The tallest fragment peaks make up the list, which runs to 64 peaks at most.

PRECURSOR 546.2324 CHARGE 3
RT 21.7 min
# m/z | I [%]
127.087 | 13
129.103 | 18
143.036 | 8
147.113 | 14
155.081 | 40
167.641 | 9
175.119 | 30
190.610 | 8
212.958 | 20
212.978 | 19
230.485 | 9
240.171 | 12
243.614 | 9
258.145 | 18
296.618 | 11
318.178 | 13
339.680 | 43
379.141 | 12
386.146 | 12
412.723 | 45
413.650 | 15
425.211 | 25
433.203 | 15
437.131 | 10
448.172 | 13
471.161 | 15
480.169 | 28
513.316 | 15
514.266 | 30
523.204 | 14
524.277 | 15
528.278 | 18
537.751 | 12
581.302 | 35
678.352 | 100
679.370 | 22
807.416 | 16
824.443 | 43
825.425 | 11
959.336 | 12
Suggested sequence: [Formyl]-YHGHSM[Oxidation]SDPGVSYR, very likely
PTMs: formylation on the N-terminus and oxidation on M6
Monoisotopic mass: 1635.6736 Da
Protein: Pyruvate dehydrogenase E1 component subunit alpha, somatic form, mitochondrial (PDHA1, A7MB35)
Organism: Bos taurus
Observed mass: 1635.675 Da
Fragment assignments:
y(1) 175.119
y(3) 425.211
y(4) 524.277
y(5) 581.302
y(6) 678.352
y(6)^2+ 339.680
b(3) 386.146
b(4) 523.204
b(6)^2+ 379.141
b(8) 959.336
b(8)^2+ 480.169
b(5)-H2O^2+ 296.618
b(7)-H2O^2+ 413.650
b(8)-H2O^2+ 471.161
PG-CO internal 127.087
PG internal 155.081
SM[Oxidation]SD internal 437.131

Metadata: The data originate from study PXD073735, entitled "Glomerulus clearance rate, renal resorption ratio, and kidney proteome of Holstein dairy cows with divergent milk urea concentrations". The origin of the sample is Bos taurus. Digestion: trypsin. The measurements were made on Q Exactive HF.